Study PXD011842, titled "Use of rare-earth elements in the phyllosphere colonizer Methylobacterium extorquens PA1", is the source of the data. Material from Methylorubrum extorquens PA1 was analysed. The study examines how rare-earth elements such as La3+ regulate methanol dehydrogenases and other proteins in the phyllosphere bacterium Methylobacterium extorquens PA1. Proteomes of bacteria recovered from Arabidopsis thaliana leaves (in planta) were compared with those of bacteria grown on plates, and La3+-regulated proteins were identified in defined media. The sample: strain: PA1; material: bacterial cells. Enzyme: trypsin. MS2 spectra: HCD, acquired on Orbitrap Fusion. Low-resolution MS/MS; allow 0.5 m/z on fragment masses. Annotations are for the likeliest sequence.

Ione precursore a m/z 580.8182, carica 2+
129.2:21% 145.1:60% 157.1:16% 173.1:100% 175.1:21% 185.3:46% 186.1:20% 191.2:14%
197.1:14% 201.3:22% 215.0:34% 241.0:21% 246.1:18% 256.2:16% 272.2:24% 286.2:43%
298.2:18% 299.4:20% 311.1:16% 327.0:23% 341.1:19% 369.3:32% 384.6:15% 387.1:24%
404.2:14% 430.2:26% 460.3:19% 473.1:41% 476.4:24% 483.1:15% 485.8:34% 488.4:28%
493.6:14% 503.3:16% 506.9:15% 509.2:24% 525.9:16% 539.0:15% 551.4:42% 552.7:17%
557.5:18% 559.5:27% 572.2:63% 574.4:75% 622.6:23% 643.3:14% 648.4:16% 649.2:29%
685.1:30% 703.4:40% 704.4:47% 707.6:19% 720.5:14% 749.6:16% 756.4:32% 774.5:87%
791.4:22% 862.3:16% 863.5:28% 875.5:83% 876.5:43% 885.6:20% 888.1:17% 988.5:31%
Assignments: 173.1 [b2+] | 774.5 [y8+] | 875.5 [y9+] | 574.4 [y6+] | 572.2 [p-H2O++] | 145.1 [a2+] | 876.5 [y9+ isotope] | 286.2 [b3+] | 473.1 [y5+] | 703.4 [y7+] | 369.3 [b4-H2O+] | 988.5 [y10+] | 430.2 [a5+] | 387.1 [b4+] | 175.1 [y1+] | 246.1 [y2+] | 157.1 [y1-H2O+]
Proposed sequence: TALTAETGGLAR [almost certain, 99%]
Modified residues: none; Chemical formula: C48H85N15O18; Theoretical neutral mass: 1159.6197 Da; Error: +1.8 ppm; Intensity explained: 44%; Backbone bonds with an ion: 8 of 11; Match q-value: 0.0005; Observed mass: 1159.622 Da; Order not shown by the fragments: T1-A2, G8-L10